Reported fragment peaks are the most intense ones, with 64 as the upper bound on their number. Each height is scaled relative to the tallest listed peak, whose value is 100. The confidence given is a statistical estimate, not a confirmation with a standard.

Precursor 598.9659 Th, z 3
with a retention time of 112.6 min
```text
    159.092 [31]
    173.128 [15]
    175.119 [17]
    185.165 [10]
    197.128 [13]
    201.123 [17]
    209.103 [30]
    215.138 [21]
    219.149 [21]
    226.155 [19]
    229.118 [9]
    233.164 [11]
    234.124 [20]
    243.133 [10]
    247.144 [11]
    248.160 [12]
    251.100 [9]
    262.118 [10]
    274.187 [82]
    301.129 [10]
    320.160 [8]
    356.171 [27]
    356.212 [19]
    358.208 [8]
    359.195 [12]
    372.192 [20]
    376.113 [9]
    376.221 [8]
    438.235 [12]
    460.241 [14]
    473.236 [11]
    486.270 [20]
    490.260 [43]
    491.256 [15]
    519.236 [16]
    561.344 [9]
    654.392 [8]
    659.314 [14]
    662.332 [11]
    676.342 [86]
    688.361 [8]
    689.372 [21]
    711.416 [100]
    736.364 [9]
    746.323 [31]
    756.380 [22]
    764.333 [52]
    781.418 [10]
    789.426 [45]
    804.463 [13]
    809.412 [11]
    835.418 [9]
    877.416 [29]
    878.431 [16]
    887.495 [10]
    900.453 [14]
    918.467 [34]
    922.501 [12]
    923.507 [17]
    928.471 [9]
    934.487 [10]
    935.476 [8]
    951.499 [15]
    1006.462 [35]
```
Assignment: AHFYSTGIEIWNQTK, high
Molecular formula: C83H119N21O24; Mass error: +1.2 ppm; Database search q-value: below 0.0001; Protein: Cysteine synthase (cysM, O67507); Residues: 175-189; Precursor neutral mass: 1793.876 Da
Fragment matches:
- imm(W), 159.092
- b2, 209.103
- internal IE-CO, 215.138
- internal IE, 243.133
- y2, 248.160
- internal YS, 251.100
- internal WN, 301.129
- b3, 356.171
- y3-H2O, 358.208
- y3-NH3, 359.195
- y3, 376.221
- y4-NH3, 473.236
- y4, 490.260
- b4, 519.236
- y5-NH3, 659.314
- y5, 676.342
- b7-H2O, 746.323
- b7, 764.333
- y6, 789.426
- b8, 877.416
- y7-H2O, 900.453
- y7, 918.467
- b9, 1006.462

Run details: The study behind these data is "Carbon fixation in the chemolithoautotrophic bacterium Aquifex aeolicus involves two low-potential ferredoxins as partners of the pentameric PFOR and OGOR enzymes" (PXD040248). Derived from Aquifex aeolicus. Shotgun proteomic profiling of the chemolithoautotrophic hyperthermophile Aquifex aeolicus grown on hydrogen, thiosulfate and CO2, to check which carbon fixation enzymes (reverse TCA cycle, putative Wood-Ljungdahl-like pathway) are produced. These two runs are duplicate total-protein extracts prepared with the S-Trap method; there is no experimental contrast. Experimental condition: strain: VF5; material: cells; medium: SME mineral medium with thiosulfate under H2/CO2; time: late exponential phase; extract: total protein extract (5% SDS), S-Trap digestion. Peptides were produced with trypsin as the protease. The instrument in this experiment was Q Exactive; ions were fragmented by HCD.